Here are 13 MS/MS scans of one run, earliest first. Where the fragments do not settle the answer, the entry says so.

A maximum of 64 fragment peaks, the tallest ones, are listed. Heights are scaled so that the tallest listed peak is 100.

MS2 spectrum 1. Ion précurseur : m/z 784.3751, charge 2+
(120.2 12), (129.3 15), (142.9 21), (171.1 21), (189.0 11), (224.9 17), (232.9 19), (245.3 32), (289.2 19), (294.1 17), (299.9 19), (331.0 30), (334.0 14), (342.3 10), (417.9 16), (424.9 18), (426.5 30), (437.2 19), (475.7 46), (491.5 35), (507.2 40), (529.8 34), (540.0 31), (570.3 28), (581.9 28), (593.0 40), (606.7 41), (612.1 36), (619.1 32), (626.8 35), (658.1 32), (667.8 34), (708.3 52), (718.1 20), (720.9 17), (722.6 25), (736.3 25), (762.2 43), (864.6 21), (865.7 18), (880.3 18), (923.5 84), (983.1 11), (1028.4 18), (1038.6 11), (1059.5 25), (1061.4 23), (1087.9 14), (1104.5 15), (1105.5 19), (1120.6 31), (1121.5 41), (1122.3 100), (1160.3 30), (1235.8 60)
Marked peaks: no assignments
Top candidate: not identified

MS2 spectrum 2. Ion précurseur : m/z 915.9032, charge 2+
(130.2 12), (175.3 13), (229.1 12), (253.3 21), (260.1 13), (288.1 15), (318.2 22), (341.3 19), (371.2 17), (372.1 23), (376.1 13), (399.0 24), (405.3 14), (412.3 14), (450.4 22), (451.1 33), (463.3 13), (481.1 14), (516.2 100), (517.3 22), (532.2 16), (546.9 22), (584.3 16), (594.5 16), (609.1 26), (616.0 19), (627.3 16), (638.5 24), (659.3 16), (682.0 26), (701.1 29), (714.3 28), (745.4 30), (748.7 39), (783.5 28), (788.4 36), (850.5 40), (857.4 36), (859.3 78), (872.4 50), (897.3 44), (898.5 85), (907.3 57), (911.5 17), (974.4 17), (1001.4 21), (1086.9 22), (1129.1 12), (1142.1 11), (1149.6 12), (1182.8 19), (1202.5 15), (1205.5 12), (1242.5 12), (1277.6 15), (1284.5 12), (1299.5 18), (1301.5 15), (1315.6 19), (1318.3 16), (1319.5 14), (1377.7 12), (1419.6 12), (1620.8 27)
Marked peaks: 318.2: y3 +GNK | 516.2: y5 +PT | 974.4: y9 | 1419.6: y13 | 1620.8: y15 +SN | 859.3: y16^2 +P | 412.3: b4 | 627.3: b6 +TN | 857.4: b8 +DD | 1315.6: b12 | 130.2: y1-17 | 1301.5: y12-17 | 850.5: y16-18^2 | 714.3: a7 | 907.3: precursor-18^2 | 517.3: y5 iso1
Top candidate: LPSNTNDDVDEDPTGNK
Reliability: secure
Modifications: none | Error: +0.2 ppm | Order taken from the database: S3-N4, T5-N6, V9-D12, P13-T14, G15-K17

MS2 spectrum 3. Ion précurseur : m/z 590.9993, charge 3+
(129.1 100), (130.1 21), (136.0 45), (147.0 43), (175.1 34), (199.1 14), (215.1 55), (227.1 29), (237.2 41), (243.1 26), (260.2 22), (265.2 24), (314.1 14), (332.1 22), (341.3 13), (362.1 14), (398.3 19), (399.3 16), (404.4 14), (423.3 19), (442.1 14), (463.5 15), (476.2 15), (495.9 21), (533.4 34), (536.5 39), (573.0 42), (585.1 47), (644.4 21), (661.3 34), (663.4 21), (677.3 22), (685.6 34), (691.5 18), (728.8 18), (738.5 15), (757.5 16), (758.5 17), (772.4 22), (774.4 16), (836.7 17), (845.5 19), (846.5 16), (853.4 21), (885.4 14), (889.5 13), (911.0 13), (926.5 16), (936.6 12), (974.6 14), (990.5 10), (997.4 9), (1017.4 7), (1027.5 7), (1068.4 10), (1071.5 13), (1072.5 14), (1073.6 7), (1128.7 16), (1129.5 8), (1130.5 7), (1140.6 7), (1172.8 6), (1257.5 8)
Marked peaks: 175.1: y1 +R | 533.4: y4 +MVK | 661.3: y5 +Q | 774.4: y6 +L | 845.5: y7 +A | 423.3: y7^2 | 974.6: y8 +E | 1071.5: y9 +P | 536.5: y9^2 | 1172.8: y10 +T | 243.1: b2 +EL | 926.5: b8 | 997.4: b9 +A | 685.6: b12^2 +LQM | 757.5: y6-17 | 215.1: a2 | 585.1: precursor-18^3
Top candidate: ELKEVTPEALQMVKR
Reliability: secure
Modifications: none | Error: +2.9 ppm | Order taken from the database: E1-L2, K3-V5, V13-K14

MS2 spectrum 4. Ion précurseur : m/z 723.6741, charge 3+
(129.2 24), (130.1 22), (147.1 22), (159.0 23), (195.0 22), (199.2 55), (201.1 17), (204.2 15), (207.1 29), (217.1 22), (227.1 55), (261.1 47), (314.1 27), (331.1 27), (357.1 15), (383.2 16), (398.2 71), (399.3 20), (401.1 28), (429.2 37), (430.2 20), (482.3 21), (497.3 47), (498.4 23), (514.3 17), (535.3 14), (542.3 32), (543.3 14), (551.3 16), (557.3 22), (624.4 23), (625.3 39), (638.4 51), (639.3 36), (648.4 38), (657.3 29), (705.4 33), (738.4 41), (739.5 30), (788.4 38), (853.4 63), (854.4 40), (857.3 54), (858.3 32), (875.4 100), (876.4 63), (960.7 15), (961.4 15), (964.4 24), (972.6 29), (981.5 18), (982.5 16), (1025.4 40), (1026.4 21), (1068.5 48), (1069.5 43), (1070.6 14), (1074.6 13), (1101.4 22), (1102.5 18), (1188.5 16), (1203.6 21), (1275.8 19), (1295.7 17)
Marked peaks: 147.1: y1 +K | 261.1: y2 +N | 857.3: y8 | 429.2: y8^2 | 514.3: y10^2 +VA | 738.4: b6 | 657.3: b11^2 | 551.3: b14^3 +HSD | 129.2: y1-18 | 357.1: y3-17 | 159.0: immonium W | 858.3: y8 iso1
Top candidate: QMGHRKCDWVAHSDGSINK
Reliability: uncertain

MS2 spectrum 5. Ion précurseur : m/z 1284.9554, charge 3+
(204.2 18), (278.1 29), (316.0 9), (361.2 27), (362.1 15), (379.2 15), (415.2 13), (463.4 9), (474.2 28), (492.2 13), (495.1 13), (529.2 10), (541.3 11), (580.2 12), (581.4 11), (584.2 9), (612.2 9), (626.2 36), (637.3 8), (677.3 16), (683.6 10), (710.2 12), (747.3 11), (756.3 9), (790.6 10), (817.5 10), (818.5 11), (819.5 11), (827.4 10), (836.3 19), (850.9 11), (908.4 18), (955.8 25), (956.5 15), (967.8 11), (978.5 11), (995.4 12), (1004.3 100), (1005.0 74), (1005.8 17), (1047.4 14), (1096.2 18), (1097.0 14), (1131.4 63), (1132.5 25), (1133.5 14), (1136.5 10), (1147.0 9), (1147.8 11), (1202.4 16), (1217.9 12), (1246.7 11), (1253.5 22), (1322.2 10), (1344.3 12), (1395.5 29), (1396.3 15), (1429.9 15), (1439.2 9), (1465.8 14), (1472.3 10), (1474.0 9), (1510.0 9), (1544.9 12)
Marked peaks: 415.2: y3 +HMK | 529.2: y4 +N | 626.2: y5 +P | 1131.4: y10 | 1202.4: y11 +A | 1004.3: y19^2 | 1096.2: y21^2 +PS | 1147.0: y22^2 +T | 1217.9: y24^2 +AA | 1474.0: y30^2 | 1544.9: y32^2 +AA | 379.2: b3 +NYT | 492.2: b4 +L | 836.3: b8 | 978.5: b10 +AA | 1439.2: b31^2 | 474.2: b4-18 | 677.3: b6-17 | 747.3: b7-18 | 278.1: y2 or b2 | 1047.4: y20^2 or b11-18 | 1132.5: y10 iso1
Top candidate: NYTLDSAAAASPSVAAATPSPPPQSAVQAPGSTYPNHMK
Reliability: secure
Modifications: none | Error: +0.5 ppm | Order taken from the database: N1-T3, D5-A7, S11-A15, P19-S20, P21-Q28, P30-G31, S32-Y34, H37-K39

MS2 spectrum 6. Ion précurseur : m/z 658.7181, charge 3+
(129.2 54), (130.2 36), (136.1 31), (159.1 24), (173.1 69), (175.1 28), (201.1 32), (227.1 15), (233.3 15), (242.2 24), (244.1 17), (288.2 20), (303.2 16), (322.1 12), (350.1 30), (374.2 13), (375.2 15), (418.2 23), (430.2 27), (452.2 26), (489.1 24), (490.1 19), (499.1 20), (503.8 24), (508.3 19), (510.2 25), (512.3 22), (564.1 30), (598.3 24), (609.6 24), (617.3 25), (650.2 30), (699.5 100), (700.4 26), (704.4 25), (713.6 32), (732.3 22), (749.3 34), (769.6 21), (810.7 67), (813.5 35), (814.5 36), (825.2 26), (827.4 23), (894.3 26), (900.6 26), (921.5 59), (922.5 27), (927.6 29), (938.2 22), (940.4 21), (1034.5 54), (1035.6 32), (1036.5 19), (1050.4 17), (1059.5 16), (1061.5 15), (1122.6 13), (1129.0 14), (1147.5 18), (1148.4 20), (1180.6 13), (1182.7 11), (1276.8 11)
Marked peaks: 303.2: y3 +GVK | 418.2: y4 +D | 489.1: y5 +A | 699.5: y7 +PI | 350.1: y7^2 | 827.4: y8 +Q | 940.4: y9 +I | 510.2: b5 | 609.6: b6 +V | 921.5: b10 | 1034.5: b11 +L | 129.2: y1-18 | 452.2: b10-18^2 | 700.4: y7 iso1 | 922.5: b10 iso1 | 1035.6: b11 iso1
Top candidate: KGPNIVGPTGLIQPIADGVK
Reliability: uncertain
Competing matches: KGPNIVGPTGLLQPIADGVK (uncertain)
I/L variants: identical fragment masses.

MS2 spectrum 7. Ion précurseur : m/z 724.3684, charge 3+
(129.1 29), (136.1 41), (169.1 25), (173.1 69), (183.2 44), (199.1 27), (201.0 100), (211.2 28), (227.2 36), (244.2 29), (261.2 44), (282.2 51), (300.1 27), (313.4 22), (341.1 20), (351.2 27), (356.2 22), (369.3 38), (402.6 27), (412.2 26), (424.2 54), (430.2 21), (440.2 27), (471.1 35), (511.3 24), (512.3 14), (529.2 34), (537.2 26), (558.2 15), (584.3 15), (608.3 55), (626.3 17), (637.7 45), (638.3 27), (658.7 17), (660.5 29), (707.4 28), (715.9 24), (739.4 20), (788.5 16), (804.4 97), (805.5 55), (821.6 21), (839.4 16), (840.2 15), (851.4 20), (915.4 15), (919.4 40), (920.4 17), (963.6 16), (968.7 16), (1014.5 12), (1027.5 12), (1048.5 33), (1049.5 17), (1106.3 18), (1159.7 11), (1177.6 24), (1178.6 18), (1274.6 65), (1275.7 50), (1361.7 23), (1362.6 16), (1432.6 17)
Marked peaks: 261.2: y2 +NK | 424.2: y3 +Y | 537.2: y4 +L | 608.3: y5 +A | 707.4: y6 +V | 804.4: y7 +P | 919.4: y8 +D | 1048.5: y9 +E | 1177.6: y10 +E | 1274.6: y11 +P | 637.7: y11^2 | 1361.7: y12 +S | 1432.6: y13 +A | 201.0: b2 +AE | 300.1: b3 +V | 529.2: b6 +SAA | 626.3: b7 +P | 739.4: b8 +L | 129.1: y1-18 | 511.3: b6-18 | 173.1: a2 | 430.2: a5 | 440.2: b5-18 or b10-18^2 | 136.1: immonium Y | 805.5: y7 iso1 | 920.4: y8 iso1 | 1049.5: y9 iso1 | 1178.6: y10 iso1 | 1275.7: y11 iso1 | 1362.6: y12 iso1
Top candidate: AEVSAAPLASPEEDPVALYNK
Reliability: secure
Modifications: none | Error: +1.8 ppm | Protein's organism: Xenopus laevis | Order taken from the database: A1-E2, S4-A6, N20-K21

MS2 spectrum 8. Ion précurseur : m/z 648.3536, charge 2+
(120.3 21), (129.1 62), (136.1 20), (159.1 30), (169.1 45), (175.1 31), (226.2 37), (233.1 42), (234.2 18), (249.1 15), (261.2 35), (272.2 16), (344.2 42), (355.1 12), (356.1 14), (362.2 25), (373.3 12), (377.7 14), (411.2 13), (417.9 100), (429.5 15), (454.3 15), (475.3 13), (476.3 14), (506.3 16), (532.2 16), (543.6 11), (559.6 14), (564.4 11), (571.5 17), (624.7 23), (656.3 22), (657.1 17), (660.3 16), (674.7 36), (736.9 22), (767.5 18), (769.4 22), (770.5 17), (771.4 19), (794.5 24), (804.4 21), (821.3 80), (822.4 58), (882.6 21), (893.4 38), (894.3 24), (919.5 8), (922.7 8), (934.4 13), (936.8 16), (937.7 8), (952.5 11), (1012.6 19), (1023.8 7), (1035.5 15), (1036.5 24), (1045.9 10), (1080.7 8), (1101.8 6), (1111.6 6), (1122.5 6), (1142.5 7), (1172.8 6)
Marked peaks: 476.3: y5 | 821.3: y8 +PTF | 411.2: y8^2 | 934.4: y9 +L | 362.2: b3 +LFT | 475.3: b4 +L | 129.1: y1-18 | 804.4: y8-17 | 344.2: b3-18 | 233.1: a2 | 261.2: y3 or b2 | 1035.5: y10 or b9 | 120.3: immonium F
Top candidate: LFTLPTFTNGGK
Reliability: favoured

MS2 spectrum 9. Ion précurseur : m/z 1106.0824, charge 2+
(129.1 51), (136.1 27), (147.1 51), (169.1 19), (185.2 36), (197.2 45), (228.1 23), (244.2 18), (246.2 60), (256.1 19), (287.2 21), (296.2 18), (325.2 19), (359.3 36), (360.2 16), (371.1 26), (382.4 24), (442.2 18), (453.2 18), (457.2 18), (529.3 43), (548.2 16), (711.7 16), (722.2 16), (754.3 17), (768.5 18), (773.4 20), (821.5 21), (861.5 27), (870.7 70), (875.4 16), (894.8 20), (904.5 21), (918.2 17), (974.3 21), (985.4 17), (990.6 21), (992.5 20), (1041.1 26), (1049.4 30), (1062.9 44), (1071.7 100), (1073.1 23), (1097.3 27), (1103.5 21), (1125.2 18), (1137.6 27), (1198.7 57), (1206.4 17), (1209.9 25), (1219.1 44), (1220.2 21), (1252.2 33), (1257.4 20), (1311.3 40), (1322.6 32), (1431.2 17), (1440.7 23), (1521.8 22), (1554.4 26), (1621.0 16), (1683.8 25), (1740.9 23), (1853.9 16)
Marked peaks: 147.1: y1 +K | 246.2: y2 +V | 359.3: y3 +I | 529.3: y5 +GI | 875.4: y15^2 | 1198.7: b10 | 1440.7: b12 +LE | 870.7: b15^2 +LEG | 129.1: y1-18 | 228.1: y2-18 | 754.3: y7-17 | 861.5: b8-18 | 1097.3: precursor-18^2 | 136.1: immonium Y
Top candidate: MTTEEVTSYRLELEGIIVK
Reliability: probable
Modifications: none | Error: -0.1 ppm | Order taken from the database: M1-E4, E5-R10, L11-E12, L13-E14

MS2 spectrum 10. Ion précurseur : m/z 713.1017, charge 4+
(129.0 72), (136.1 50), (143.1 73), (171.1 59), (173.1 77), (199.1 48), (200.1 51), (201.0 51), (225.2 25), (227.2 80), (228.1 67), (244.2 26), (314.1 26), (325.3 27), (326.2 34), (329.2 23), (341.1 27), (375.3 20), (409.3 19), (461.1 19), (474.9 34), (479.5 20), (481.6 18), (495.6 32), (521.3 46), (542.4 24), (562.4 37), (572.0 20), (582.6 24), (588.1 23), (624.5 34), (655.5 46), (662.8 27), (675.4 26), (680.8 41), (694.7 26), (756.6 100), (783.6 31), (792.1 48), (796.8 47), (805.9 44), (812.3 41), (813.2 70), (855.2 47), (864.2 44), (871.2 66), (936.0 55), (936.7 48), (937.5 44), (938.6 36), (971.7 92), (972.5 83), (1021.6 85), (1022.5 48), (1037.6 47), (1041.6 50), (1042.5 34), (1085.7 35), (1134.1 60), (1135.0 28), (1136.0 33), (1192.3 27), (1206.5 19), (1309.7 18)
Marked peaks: 461.1: y4 | 562.4: y5 +T | 675.4: y6 +I | 812.3: y7 +H | 1041.6: y9 +TQ | 1309.7: y11 +HM | 813.2: y14^2 +CIV | 542.4: y14^3 | 936.0: y16^2 +MD | 624.5: y16^3 | 971.7: y17^2 +A | 1085.7: y19^2 +EV | 1134.1: y20^2 +P | 756.6: y20^3 | 171.1: b2 +GL | 143.1: a2 | 1042.5: y9 iso1
Top candidate: GLVQANPEVAMDCIVHMTQHITSAQR
Reliability: secure
Modifications: none | Error: -0.2 ppm | Protein's organism: Xenopus laevis | Order taken from the database: G1-L2, V3-N6, E8-V9, M11-D12, C13-V15, H16-M17, T18-Q19, S23-R26

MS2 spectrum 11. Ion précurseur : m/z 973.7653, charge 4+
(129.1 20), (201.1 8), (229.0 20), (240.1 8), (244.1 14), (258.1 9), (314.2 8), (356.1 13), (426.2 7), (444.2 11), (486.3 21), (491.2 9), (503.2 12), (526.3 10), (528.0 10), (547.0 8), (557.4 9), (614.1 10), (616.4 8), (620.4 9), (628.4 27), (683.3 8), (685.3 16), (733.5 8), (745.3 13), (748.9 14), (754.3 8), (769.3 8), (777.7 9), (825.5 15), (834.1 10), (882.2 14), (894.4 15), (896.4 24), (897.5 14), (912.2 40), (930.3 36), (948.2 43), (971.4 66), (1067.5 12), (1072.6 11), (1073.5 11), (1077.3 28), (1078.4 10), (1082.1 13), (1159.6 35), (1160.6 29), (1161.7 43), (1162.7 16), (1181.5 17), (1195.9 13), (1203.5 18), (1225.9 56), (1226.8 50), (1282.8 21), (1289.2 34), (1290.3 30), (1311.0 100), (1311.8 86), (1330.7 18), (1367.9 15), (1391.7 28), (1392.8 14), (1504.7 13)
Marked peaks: 503.2: y5 | 616.4: y6 +L | 745.3: y7 +E | 971.4: y9 +PE | 1072.6: y10 +T | 1159.6: y11 +S | 129.1: b2 +AG | 491.2: b5 +PHK | 620.4: b6 +E | 733.5: b7 +I | 896.4: b8 +Y | 628.4: b11^2 +PYV | 748.9: b13^2 +IQ | 948.2: b16^2 +ELR | 1311.0: b23^2 | 912.2: b24^3 +I | 201.1: y2-17 | 486.3: y9^2 or y5-17 | 1225.9: b21^2 or b33^3 | 897.5: b8 iso1 | 1160.6: y11 iso1
Top candidate: AGPHKEIYPYVIQELRPTLDELGISTPEELGLDKA
Reliability: secure
Modifications: none | Error: +0.4 ppm | Order taken from the database: A1-G2, P3-K5, P9-V11, I12-Q13, E14-R16, P17-G23, P27-E28, G31-A35

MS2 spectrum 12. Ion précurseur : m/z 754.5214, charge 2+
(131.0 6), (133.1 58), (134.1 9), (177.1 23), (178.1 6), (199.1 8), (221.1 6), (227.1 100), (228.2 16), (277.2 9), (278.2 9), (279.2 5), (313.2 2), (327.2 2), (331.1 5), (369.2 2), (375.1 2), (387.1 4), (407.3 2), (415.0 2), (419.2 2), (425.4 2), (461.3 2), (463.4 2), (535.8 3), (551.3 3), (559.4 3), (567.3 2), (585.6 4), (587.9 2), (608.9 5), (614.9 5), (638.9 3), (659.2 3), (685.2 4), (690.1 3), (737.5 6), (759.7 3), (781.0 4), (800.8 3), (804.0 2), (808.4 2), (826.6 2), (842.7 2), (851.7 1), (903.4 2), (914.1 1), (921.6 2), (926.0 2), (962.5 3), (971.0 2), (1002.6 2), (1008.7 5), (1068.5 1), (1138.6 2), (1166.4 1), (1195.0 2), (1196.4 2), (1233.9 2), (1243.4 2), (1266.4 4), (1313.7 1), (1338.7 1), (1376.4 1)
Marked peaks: no assignments
Top candidate: no confident match

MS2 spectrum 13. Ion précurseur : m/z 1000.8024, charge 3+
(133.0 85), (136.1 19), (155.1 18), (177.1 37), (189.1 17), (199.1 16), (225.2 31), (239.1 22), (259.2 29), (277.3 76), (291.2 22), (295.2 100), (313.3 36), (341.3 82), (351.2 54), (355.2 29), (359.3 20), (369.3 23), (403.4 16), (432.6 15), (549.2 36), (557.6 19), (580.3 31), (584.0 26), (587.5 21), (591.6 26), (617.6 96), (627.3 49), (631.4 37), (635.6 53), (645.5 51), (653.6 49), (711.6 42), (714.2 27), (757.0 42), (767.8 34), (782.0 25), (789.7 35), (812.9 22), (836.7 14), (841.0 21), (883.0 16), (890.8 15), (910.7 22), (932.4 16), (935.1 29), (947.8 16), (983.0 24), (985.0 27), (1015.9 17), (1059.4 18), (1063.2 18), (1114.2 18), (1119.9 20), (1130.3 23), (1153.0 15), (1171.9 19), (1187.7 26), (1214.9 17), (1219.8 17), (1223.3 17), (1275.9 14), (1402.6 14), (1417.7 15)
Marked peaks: no assignments
Top candidate: none found

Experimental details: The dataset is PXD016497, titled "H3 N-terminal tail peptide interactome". The sample under study is from Xenopus laevis. Sample conditions: material: egg extract; extract: biotinylated H3.3 N-terminal tail peptide pull-down, streptavidin beads. Protein cleavage by trypsin. The instrument in this experiment was Orbitrap Fusion; ions were fragmented by HCD. MS2 resolution: low (0.5 m/z tolerance).